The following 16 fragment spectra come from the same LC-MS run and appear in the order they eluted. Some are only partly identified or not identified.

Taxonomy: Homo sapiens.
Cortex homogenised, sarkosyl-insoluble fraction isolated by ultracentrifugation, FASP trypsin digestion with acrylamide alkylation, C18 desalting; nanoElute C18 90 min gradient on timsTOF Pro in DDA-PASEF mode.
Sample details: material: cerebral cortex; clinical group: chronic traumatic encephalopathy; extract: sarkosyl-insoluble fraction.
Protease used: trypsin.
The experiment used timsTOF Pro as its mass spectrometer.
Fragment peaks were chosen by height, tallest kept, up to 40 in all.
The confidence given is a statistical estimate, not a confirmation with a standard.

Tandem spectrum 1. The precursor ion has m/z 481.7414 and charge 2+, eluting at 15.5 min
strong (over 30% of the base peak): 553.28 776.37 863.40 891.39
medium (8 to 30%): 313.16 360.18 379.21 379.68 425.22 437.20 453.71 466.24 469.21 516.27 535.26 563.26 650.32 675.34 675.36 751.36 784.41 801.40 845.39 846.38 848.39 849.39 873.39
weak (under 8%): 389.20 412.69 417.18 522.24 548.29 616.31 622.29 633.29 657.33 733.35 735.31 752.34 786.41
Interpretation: VSGS[Dehydrated]PSSGFR
Assignment confidence: fairly confident, 90%
Next best: -
What each peak is: b4 313.16 | y7 2+ 360.18 | y3 379.21 | y8-H2O 2+ 379.68 | y4 466.24 | y5-H2O 535.26 | y5 553.28 | y6-NH3 633.29 | y6 650.32 | y8 776.37 | y9-H2O 845.39 | y9-NH3 846.38 | y9 863.40

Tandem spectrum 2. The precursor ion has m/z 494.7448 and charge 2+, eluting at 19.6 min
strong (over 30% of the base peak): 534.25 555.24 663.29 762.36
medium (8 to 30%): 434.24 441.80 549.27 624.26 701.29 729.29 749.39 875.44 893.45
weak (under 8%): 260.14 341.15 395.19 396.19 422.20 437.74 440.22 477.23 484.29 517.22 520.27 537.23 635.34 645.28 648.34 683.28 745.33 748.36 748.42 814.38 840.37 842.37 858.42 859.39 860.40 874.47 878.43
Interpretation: QE[Dehydrated]TVDC[Propionamide]LK
Assignment confidence: leaning, 75%
Next best: -
What each peak is: b3 341.15 | b4-H2O 422.20 | y3 434.24 | b4 440.22 | b5-H2O 537.23 | y4 549.27 | b5 555.24 | y5 648.34 | a6 701.29 | b6 729.29 | y6 749.39 | a7 814.38 | b7 842.37

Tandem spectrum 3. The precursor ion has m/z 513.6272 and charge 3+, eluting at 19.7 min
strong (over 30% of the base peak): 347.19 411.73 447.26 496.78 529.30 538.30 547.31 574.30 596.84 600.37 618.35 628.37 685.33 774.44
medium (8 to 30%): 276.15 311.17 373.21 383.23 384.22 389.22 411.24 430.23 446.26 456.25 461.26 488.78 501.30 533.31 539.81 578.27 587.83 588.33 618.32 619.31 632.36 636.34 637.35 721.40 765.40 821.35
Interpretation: TKE[Methyl]GVVHGVATVAEK
Assignment confidence: tentative, 50%
Next best: TK[Methyl]EGVVHGVATVAEK [tentative, 40%]
The doubt is over which residue is modified.
What each peak is (best match): y2 276.15 | y3 347.19 | b3 373.21 | b8 2+ 411.73 | b4 430.23 | y4 446.26 | y9 2+ 456.25 | b9 2+ 461.26 | b10 2+ 496.78 | a5 501.30 | b5 529.30 | b11-H2O 2+ 538.30 | y5 547.31 | b12-H2O 2+ 587.83 | b12-NH3 2+ 588.33 | b12 2+ 596.84 | a6 600.37 | y6 618.35 | b6 628.37 | b13 2+ 632.36 | y8 774.44

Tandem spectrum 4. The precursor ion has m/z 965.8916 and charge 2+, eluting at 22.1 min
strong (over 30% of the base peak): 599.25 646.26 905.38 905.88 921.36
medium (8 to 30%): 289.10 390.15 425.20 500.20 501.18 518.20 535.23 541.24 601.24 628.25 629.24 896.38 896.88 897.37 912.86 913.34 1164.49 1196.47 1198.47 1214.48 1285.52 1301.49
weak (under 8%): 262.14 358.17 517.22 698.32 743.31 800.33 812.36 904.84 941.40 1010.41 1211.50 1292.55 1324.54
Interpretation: C[Propionamide]NTQQP[Oxidation]GC[Propionamide]ENVC[Propionamide]YDK
Assignment confidence: leaning, 70%
Next best: -
What each peak is: y2 262.14 | b2 289.10 | internal TQQ 358.17 | b3 390.15 | y3 425.20 | b4-H2O 500.20 | b4-NH3 501.18 | b4 518.20 | y4 599.25 | b5-H2O 628.25 | b5-NH3 629.24 | b5 646.26 | y5 698.32 | y6 812.36 | y7 941.40 | y10 1285.52

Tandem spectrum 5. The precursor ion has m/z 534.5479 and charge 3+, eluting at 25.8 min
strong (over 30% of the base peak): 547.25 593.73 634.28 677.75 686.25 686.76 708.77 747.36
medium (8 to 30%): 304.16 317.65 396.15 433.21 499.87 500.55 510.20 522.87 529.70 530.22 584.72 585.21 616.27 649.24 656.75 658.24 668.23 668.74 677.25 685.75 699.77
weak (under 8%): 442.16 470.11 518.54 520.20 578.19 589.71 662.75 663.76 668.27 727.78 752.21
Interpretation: SVTEQGAELSNEER and an iron(III) ion in place of three protons (+52.911 Da), position not fixed by the fragments
Assignment confidence: tentative, 40%
Next best: -
What each peak is: y2 304.16 | y5 2+ 317.65 | y3 433.21 | y4-NH3 530.22 | y4 547.25 | y5-H2O 616.27 | y5 634.28 | y11-NH3 2+ 649.24 | y6 747.36

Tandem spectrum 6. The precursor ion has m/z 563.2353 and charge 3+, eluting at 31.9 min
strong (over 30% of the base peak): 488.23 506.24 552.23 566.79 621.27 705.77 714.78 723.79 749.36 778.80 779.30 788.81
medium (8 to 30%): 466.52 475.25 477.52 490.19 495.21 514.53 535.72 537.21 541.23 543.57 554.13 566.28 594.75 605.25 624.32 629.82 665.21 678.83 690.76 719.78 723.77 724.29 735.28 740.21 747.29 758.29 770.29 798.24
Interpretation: LEEEGQSLKDEMAR with an iron(III) ion in place of three protons (+52.911 Da); the site is not settled
Assignment confidence: tentative, 40%
Next best: -
What each peak is: y8 2+ 475.25 | y4-H2O 488.23 | y4 506.24 | b4 554.13 | y5 621.27 | y12-NH3 2+ 714.78 | y6 749.36 | y13-H2O 2+ 778.80 | y13-NH3 2+ 779.30

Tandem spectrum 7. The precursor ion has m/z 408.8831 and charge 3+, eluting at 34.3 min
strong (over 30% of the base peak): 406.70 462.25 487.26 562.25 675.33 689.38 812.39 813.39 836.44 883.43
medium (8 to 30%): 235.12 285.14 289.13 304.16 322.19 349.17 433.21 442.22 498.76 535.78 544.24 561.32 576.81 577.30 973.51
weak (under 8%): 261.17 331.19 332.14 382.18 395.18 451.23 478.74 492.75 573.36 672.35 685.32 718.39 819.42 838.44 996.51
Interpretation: GPPHFQVIC[Propionamide]R
Assignment confidence: confident, 99%
Next best: -
What each peak is: y2-NH3 332.14 | y2 349.17 | y3 462.25 | y7-NH3 2+ 478.74 | y7 2+ 487.26 | y8 2+ 535.78 | y4 561.32 | y5-NH3 672.35 | y5 689.38 | y6-NH3 819.42 | y6 836.44 | y7 973.51

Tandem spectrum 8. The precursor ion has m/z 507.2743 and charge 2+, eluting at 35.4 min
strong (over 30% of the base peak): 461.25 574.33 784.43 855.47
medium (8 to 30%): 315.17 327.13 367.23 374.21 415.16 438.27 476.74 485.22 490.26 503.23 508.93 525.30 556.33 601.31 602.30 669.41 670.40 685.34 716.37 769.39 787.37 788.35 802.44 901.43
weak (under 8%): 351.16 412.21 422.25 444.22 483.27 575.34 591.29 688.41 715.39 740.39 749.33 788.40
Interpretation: SAAD[Dehydrated]LISQAR
Assignment confidence: leaning, 75%
Next best: -
What each peak is: b4 327.13 | y3 374.21 | y4-NH3 444.22 | y4 461.25 | y5-H2O 556.33 | y5 574.33 | y6-H2O 669.41 | y7 784.43 | y8 855.47

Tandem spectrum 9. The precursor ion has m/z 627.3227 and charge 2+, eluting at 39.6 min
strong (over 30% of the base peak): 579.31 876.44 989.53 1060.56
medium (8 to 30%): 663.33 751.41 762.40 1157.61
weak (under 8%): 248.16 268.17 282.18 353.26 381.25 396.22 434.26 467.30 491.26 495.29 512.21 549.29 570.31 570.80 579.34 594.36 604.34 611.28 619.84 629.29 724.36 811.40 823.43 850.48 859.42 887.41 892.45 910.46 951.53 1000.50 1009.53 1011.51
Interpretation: AGC[Propionamide]TVFITGASR
Assignment confidence: fairly confident, 90%
Next best: -
What each peak is: y5 491.26 | y6 604.34 | y7 751.41 | y8 850.48 | y9 951.53

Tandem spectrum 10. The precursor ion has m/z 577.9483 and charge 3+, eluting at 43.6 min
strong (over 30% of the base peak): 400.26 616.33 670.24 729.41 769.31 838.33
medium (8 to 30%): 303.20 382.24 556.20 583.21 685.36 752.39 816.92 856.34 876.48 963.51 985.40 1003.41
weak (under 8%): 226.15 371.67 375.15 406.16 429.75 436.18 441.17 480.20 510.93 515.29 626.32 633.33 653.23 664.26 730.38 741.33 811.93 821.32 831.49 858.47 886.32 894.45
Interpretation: SSEHDNVSFITDPGVK
Assignment confidence: confident, 99%
Next best: -
What each peak is: y3 303.20 | y4-H2O 382.24 | y4 400.26 | y8-H2O 2+ 429.75 | b4 441.17 | y5 515.29 | b5 556.20 | y6 616.33 | b6 670.24 | y7 729.41 | b7 769.31 | b8-H2O 838.33 | b8 856.34 | y8-H2O 858.47 | y8 876.48 | y9 963.51 | b9-H2O 985.40 | b9 1003.41

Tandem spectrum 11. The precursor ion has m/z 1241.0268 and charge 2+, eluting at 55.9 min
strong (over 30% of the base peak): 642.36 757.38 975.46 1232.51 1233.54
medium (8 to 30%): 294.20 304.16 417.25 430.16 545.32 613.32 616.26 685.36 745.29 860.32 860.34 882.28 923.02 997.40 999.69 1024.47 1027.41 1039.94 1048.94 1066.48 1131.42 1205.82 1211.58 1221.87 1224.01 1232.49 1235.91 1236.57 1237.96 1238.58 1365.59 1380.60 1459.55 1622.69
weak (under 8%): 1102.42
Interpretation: SVAENDEN[Deamidated]GQAENFSMDPQLER
Assignment confidence: fairly confident, 85%
Next best: -
What each peak is: y2 304.16 | y3 417.25 | b6 616.26 | y5 642.36 | b7 745.29 | y6 757.38 | b8 860.32 | y8 975.46 | b10-H2O 1027.41 | p-NH3 2+ 1232.51 | y10 1236.57 | y11 1365.59

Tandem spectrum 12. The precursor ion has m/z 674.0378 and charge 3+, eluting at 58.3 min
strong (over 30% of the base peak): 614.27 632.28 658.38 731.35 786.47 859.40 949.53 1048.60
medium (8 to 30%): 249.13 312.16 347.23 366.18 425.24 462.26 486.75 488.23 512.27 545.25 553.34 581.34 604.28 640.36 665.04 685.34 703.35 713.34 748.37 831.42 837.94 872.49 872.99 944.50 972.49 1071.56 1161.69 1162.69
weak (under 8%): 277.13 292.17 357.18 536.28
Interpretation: no peptide assigned

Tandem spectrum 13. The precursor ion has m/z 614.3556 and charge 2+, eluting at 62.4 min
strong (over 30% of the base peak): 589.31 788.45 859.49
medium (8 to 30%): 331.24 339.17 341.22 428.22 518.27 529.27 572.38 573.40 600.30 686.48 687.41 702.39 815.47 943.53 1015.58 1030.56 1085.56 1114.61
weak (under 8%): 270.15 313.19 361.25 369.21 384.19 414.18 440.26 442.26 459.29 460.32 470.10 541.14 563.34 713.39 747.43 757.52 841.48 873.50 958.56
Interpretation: [Delta:H(2)C(2)]-VSGVATDIQALK
Assignment confidence: fairly confident, 85%
Next best: -
What each peak is: b3 270.15 | internal IQA 313.19 | y3 331.24 | a4 341.22 | b4 369.21 | internal DIQA 428.22 | b5 440.26 | y4-NH3 442.26 | y4 459.29 | y5 572.38 | y6 687.41 | y7 788.45 | y8-H2O 841.48 | y8 859.49 | y9 958.56 | y10 1015.58

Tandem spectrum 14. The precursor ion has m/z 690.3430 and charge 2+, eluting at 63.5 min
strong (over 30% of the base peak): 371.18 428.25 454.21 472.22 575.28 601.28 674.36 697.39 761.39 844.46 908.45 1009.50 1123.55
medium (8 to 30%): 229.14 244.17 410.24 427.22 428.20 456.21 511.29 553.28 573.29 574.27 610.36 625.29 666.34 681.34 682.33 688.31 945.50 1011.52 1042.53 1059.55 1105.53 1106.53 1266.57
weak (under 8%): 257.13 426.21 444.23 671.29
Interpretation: [Delta:H(2)C(2)]-IMNSFSVM[Oxidation]PSPK
Assignment confidence: fairly confident, 90%
Next best: -
What each peak is: y2 244.17 | y4-H2O 410.24 | y4 428.25 | a4 444.23 | b4-H2O 454.21 | b4 472.22 | y5-CH4SO 511.29 | y5 575.28 | b5-H2O 601.28 | y6-CH4SO 610.36 | y6 674.36 | p-H2O 2+ 681.34 | b6-H2O 688.31 | y7-CH4SO 697.39 | y7 761.39 | y8-CH4SO 844.46 | y8 908.45

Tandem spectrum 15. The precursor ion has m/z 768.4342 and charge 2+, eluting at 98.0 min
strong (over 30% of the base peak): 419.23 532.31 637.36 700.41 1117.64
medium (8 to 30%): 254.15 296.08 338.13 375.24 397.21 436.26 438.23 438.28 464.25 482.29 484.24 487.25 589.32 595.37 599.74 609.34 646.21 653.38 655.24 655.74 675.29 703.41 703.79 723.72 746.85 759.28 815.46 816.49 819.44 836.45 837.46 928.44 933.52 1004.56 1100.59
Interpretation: GNPVLQLNPALPGVF
Assignment confidence: leaning, 70%
Next best: -
What each peak is: internal PGV 254.15 | y4 419.23 | internal PALPG 436.26 | b5-NH3 464.25 | y5 532.31 | b6 609.34 | y7 700.41 | b8-NH3 819.44 | b8 836.45 | b9 933.52 | b10 1004.56 | b11-NH3 1100.59 | b11 1117.64

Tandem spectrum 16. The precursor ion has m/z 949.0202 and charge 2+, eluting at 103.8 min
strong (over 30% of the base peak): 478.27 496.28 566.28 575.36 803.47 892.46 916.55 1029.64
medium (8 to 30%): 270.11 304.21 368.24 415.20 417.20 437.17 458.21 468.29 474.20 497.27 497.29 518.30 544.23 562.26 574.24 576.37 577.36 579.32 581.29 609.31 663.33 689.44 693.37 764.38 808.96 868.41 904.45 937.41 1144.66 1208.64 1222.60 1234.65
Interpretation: [Glu->pyro-Glu]-ELGLTEQDIIDLPALFK
Assignment confidence: tentative, 40%
Next best: -
What each peak is: b5-H2O 478.27 | b5 496.28 | y5 575.36 | y7 803.47 | b8 868.41 | y8 916.55 | y9 1029.64 | y10 1144.66